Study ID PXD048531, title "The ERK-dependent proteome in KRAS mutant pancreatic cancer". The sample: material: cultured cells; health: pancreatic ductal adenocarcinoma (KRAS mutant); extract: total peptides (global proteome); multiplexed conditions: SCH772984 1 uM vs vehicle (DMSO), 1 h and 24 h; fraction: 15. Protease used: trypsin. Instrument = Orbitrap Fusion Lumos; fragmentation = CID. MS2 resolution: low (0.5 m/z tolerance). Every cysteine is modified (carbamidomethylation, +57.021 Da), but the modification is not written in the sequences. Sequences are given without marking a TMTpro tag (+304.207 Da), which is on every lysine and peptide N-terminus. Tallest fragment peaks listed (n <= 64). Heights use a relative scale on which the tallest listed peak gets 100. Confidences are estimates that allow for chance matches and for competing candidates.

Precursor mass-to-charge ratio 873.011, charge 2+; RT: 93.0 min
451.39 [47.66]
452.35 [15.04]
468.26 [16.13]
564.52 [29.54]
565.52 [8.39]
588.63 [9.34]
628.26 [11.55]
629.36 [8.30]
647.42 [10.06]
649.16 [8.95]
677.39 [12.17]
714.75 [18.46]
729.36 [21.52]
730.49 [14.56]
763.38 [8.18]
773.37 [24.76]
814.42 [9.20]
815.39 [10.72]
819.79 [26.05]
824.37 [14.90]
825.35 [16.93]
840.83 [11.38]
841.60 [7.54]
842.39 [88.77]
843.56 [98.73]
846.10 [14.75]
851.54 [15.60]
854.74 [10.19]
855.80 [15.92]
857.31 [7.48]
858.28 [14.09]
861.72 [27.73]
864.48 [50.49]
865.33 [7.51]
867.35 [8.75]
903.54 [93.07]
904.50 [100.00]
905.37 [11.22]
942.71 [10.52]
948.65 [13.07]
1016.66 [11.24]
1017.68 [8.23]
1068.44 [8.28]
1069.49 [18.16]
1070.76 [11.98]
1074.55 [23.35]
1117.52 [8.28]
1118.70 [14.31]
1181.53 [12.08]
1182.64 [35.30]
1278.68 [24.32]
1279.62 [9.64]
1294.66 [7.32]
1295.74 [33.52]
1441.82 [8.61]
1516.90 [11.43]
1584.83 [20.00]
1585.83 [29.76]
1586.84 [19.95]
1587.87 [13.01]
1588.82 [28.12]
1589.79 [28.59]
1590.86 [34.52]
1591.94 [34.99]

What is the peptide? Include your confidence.
YCTLPEILK
Assignment confidence: 99%

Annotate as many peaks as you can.
451.39 → y_1
564.52 → y_2
677.39 → y_3
903.54 → y_5
1016.66 → y_6
468.26 → b_1
628.26 → b_2
729.36 → b_3
842.39 → b_4
1068.44 → b_6
1181.53 → b_7
1294.66 → b_8
824.37 → b_4-H2O
814.42 → a_4
864.48 → precursor-H2O++
452.35 → y_1 iso1
565.52 → y_2 iso1
1017.68 → y_6 iso1

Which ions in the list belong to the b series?
b1, b2, b3, b4, b6, b7 and b8.

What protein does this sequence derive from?
Phytanoyl-CoA dioxygenase, peroxisomal (PHYH, O14832), residues 133 to 141.

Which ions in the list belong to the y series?
y1, y2, y3, y5 and y6.